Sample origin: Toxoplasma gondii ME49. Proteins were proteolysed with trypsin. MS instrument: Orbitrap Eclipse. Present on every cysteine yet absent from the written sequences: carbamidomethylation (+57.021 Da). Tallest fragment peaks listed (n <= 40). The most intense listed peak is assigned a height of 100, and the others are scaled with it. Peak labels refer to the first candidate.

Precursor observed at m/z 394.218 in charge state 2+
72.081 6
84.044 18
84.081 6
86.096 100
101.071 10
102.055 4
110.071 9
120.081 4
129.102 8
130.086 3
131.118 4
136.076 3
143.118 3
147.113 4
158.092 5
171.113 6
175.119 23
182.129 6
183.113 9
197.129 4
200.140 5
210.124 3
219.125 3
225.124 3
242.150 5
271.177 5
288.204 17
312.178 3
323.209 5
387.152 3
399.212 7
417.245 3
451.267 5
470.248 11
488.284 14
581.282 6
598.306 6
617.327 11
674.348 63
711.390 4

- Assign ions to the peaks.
  175.119 = y1, 288.204 = y2, 417.245 = y3, 488.284 = y4, 617.327 = y5, 674.348 = y6, 171.113 = b2, 158.092 = y1-NH3, 271.177 = y2-NH3, 143.118 = a2, 387.152 = internal GEAE, 84.044 = imm E-H2O, 86.096 = imm L/I, 102.055 = imm E

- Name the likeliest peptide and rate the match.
  #1 IGEAELR, probability 0.99

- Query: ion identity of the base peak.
  The ion observed at m/z 86.096 is imm L/I. It represents the immonium ion of leucine or isoleucine.

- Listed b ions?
  b2.

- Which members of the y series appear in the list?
  y1, y2, y3, y4, y5 and y6.

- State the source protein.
  Formin FRM1 (FRM1, S8F5G6), residues 3897 to 3903.